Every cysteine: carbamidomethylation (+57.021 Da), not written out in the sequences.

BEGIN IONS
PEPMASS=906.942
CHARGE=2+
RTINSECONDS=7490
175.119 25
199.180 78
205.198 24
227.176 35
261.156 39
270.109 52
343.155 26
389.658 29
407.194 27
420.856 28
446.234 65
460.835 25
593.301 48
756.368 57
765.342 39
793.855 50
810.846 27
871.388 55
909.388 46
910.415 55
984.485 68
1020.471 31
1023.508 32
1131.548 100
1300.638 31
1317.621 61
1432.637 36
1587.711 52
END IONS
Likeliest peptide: LIGPDGEFLDYFGQNK [99%]
Calculated monoisotopic mass: 1811.8730 Da
Matched intensity: 63%
Bonds covered: 11 of 15
Protein: Protein SCO1 homolog, mitochondrial (SCO1, O75880)
Position in protein: 266-281
Taxon: Homo sapiens
Precursor neutral mass: 1811.869 Da
Peak assignments: 199.18 is a2 | 227.18 is b2 | 261.16 is y2 | 270.11 is int. GPD | 446.23 is y4 | 593.30 is y5 | 756.37 is y6 | 765.34 is y13^2 | 793.86 is y14^2 | 871.39 is y7 | 984.49 is y8 | 1131.55 is y9 | 1317.62 is y11 | 1432.64 is y12

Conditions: Source species: Homo sapiens. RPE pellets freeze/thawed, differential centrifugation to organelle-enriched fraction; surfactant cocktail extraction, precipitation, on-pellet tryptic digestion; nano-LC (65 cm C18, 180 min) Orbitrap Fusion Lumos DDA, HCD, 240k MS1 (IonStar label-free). Recorded for this sample: material: retinal pigment epithelium, organelle-enriched fraction; clinical group: early AMD (Minnesota Grading System stage 2). The proteins had been digested by trypsin. The peptides were measured on Orbitrap Fusion Lumos.